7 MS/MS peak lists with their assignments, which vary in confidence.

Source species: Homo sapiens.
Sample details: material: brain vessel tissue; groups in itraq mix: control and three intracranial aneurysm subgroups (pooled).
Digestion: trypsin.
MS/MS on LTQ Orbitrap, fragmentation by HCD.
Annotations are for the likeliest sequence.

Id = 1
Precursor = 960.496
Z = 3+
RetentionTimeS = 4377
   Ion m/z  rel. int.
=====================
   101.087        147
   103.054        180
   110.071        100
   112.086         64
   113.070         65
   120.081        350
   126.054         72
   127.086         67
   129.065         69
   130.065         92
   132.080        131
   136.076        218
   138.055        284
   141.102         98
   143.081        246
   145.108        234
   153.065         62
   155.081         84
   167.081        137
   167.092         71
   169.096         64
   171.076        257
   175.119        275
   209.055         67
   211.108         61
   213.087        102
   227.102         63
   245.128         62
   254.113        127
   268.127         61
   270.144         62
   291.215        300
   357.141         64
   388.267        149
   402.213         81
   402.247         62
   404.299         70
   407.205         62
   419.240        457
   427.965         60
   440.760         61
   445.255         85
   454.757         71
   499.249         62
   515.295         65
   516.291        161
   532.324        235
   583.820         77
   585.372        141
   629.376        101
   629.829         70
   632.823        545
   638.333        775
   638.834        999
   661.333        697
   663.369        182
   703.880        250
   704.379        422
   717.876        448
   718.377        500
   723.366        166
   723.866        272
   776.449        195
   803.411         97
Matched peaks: 112.086 immonium R-NH3; 120.081 immonium F; 145.108 tag ion; 175.119 y1; 268.127 int. PP[+15.9949]G; 357.141 int. P[+15.9949]GAD; 402.213 y3-NH3; 419.240 y3; 454.757 b8++; 515.295 y4-NH3; 532.324 y4; 632.823 b12++; 638.333 y11++; 638.834 y11++ 13C; 661.333 b13++; 663.369 y5; 717.876 b14++; 718.377 b14++ 13C; 723.366 y13++; 723.866 y13++ 13C; 776.449 y6
Top hit: [+144.1021]-GPP[+15.9949]GRP[+15.9949]GLP[+15.9949]GADGLP[+15.9949]GPPGTM[+15.9949]LMLPFR
How sure: 0.25
Not ruled out: [+144.1021]-GP[+15.9949]P[+15.9949]GRPGLP[+15.9949]GADGLP[+15.9949]GPP[+15.9949]GTMLMLPFR [0.10]; other [0.65]
Precursor neutral mass: 2878.466 Da

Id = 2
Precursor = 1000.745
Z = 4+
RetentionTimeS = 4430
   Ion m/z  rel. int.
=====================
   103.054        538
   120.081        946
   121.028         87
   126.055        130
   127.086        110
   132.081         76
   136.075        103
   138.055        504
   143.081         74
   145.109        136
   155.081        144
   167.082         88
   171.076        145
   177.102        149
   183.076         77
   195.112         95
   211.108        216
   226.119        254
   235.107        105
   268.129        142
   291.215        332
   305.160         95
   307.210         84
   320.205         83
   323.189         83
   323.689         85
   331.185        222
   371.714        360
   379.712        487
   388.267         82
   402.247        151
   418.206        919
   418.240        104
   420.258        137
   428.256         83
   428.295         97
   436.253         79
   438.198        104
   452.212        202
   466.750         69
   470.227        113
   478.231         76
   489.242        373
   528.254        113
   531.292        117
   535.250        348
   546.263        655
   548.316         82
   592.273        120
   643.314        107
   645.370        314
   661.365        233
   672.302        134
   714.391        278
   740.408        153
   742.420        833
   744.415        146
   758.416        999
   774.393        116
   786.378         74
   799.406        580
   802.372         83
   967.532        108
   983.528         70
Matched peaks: nothing assigned
Top hit: none found
Precursor neutral mass: 3998.951 Da

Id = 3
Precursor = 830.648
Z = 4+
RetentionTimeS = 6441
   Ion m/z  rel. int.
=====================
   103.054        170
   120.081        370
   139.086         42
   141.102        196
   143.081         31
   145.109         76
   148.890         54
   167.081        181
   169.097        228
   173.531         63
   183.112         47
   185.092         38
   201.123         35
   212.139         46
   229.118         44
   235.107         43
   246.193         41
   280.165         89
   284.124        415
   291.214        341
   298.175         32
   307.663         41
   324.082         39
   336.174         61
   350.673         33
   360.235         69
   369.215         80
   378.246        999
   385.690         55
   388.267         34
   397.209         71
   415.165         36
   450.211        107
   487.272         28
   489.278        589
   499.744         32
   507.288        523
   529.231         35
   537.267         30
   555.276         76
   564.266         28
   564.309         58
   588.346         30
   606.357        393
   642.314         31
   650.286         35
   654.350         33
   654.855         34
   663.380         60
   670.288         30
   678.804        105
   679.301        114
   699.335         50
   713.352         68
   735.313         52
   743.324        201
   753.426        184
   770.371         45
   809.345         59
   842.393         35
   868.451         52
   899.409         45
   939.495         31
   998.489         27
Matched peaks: 120.081 immonium F; 141.102 int. PA-CO; 143.081 int. AA; 145.109 tag ion; 167.081 int. PS-H2O; 169.097 int. PA; 183.112 int. SL-H2O; 185.092 int. PS; 201.123 int. SL; 229.118 int. EV; 280.165 int. LPS-H2O; 284.124 int. PAD; 291.214 y1; 298.175 int. LPS; 360.235 y2-H2O; 369.215 int. PSLA; 378.246 y2; 385.690 b5++; 397.209 int. PADL; 415.165 int. MPAD; 450.211 b6++; 489.278 y3-H2O; 499.744 b7++; 507.288 y3; 555.276 int. PSLAAD; 564.266 b8++; 588.346 y4-H2O; 606.357 y4; 654.350 y11++; 654.855 y11++ 13C; 670.288 b10-NH3++; 678.804 b10++; 679.301 b10++ 13C; 699.335 b4; 743.324 b11++; 753.426 y5; 770.371 b5; 868.451 y6; 899.409 b6; 939.495 y7; 998.489 b7
Top hit: [+144.1021]-SH[+57.0215]C[+57.0215]IAEVENDEMPADLPSLAADFVESK[+144.1021]
How sure: 0.50
Not ruled out: [+144.1021]-SHC[+57.0215]IAE[+57.0215]VENDEMPADLPSLAADFVESK[+144.1021] [0.10]; other [0.40]
Precursor neutral mass: 3318.563 Da

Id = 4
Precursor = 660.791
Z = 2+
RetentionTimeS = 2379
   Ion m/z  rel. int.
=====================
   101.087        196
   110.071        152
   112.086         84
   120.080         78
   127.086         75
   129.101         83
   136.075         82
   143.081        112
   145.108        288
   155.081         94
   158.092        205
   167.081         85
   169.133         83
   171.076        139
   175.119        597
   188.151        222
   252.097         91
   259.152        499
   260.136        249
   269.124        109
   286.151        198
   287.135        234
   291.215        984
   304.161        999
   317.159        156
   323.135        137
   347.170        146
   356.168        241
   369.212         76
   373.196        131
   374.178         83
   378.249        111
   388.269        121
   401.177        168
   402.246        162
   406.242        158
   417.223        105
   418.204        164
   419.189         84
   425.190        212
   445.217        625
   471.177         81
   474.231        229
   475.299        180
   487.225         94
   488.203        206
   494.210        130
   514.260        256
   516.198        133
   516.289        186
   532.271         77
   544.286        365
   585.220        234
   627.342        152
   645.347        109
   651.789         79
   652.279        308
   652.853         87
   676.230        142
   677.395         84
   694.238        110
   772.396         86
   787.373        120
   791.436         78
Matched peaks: nothing assigned
Top hit: none found
Precursor neutral mass: 1319.567 Da

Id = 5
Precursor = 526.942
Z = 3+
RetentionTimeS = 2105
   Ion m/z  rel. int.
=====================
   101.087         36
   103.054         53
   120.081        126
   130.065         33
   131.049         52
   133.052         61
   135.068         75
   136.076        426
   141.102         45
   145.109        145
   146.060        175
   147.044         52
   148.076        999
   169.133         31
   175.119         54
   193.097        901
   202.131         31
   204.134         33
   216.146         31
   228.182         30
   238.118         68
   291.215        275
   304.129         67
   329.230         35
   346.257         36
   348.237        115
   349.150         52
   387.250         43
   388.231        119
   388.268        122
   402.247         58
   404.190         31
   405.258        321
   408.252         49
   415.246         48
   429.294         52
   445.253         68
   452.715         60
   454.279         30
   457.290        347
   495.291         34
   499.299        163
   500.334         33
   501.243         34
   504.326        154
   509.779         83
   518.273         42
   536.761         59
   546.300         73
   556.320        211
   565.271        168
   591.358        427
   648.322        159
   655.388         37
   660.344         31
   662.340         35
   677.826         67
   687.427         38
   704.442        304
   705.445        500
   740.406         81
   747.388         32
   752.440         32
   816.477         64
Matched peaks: 120.081 immonium F; 145.109 tag ion; 291.215 y1; 348.237 y2; 445.253 y3; 546.300 y4; 648.322 b5; 660.344 y5; 747.388 b6
Top hit: [+144.1021]-QGFGNVATNTD[-18.0106]GK[+144.1021]
How sure: 0.40
Not ruled out: other [0.60]
Precursor neutral mass: 1577.804 Da

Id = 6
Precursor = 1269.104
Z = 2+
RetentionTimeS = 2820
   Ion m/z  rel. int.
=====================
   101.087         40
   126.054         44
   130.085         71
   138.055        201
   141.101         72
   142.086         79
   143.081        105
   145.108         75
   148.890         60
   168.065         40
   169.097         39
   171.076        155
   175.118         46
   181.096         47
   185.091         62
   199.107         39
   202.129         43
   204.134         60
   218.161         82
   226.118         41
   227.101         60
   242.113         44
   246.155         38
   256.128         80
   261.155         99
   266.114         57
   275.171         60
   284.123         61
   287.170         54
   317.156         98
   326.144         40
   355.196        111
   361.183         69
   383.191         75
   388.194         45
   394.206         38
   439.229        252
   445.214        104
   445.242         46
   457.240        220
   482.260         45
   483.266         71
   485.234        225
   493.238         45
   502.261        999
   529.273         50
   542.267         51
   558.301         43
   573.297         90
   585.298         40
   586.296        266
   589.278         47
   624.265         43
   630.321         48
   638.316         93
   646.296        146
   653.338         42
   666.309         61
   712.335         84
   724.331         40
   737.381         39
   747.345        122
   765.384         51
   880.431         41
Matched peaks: 145.108 tag ion; 175.118 y1; 218.161 a1; 246.155 b1; 361.183 y3; 529.273 b4; 558.301 a5; 586.296 b5; 589.278 y5; 646.296 y6; 747.345 y7
Top hit: [+144.1021]-TGP[+15.9949]P[+15.9949]GPP[+15.9949]GVVGPQGP[+15.9949]TGETGPMGER
How sure: 0.10
Not ruled out: [+144.1021]-TGP[+15.9949]P[+15.9949]GPP[+15.9949]GVVGP[+15.9949]QGPTGETGPMGER [0.10]; [+144.1021]-TGP[+15.9949]P[+15.9949]GP[+15.9949]P[+15.9949]GVVGPQGPTGETGPMGER [0.10]; other [0.70]
Precursor neutral mass: 2536.193 Da

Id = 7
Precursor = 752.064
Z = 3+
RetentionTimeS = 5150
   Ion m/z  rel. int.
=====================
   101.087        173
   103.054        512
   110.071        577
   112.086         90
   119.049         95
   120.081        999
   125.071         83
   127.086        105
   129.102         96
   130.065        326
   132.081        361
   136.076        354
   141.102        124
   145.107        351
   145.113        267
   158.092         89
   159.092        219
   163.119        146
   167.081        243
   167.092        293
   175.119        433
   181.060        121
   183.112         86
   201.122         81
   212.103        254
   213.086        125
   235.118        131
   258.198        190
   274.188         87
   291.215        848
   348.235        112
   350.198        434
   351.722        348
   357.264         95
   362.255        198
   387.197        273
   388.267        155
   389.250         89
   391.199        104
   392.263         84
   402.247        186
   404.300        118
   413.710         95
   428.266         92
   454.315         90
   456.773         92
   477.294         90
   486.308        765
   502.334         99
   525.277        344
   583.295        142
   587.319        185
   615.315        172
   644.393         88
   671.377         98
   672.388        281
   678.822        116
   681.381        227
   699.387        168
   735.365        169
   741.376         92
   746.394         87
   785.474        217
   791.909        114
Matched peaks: 112.086 immonium R-NH3; 158.092 y1-NH3; 159.092 immonium W; 175.119 y1; 258.198 b1; 350.198 y6++; 357.264 b2; 387.197 y3; 486.308 b3; 525.277 int. PDVGR; 583.295 y5-NH3; 644.393 a4; 672.388 b4; 678.822 y12++; 681.381 y6-H2O; 699.387 y6; 735.365 y13++; 746.394 precursor-NH3+++; 785.474 b5; 791.909 y14++
Top hit: [+144.1021]-LVEWIIVQ[+0.9840]C[+57.0215]GPDVGRPDR
How sure: 0.95
Taxon: Homo sapiens
Precursor neutral mass: 2253.170 Da